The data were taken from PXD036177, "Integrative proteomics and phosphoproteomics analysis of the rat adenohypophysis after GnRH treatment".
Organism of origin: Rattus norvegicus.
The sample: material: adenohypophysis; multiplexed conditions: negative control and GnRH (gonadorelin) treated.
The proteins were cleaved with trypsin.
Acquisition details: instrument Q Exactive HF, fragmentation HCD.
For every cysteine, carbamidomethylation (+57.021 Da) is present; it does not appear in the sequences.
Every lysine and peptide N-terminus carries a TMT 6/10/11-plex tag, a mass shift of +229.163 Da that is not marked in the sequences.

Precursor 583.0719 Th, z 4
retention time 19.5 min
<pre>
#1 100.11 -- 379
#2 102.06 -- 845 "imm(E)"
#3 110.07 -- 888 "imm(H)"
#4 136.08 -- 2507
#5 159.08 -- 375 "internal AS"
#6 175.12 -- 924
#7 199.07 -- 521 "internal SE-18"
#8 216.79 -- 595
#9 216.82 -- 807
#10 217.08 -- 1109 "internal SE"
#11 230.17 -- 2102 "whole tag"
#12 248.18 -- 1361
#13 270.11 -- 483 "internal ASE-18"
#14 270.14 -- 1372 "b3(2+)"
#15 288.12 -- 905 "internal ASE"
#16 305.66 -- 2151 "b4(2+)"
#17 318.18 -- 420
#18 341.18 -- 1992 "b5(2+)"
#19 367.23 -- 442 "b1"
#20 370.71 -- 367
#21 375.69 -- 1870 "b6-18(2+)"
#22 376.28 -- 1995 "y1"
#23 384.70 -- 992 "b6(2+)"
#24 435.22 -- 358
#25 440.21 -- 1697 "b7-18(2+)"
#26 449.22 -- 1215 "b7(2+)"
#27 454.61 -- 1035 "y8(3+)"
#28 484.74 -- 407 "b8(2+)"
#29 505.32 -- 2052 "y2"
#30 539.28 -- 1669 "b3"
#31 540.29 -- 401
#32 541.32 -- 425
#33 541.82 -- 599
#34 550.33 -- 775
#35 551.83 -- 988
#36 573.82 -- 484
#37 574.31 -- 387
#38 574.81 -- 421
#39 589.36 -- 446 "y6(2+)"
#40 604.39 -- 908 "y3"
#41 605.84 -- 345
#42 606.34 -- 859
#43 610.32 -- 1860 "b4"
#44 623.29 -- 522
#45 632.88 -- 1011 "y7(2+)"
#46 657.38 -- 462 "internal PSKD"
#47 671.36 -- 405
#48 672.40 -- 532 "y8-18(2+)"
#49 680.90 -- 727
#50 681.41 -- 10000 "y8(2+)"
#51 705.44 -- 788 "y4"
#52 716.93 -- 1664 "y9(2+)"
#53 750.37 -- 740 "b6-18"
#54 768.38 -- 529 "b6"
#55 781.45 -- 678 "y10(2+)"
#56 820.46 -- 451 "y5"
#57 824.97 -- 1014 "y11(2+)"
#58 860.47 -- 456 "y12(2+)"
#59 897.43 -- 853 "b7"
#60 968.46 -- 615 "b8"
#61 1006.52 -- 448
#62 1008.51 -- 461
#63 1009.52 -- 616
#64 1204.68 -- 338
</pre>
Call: HGDAASEAPSKDTVEK
How sure: 99%
PTMs: only the fixed ones; Precursor error: +2.4 ppm; Intensity explained: 74%; Bonds covered: 14 of 15; Precursor neutral mass: 2328.258 Da; Residues the ladder does not order: G2-D3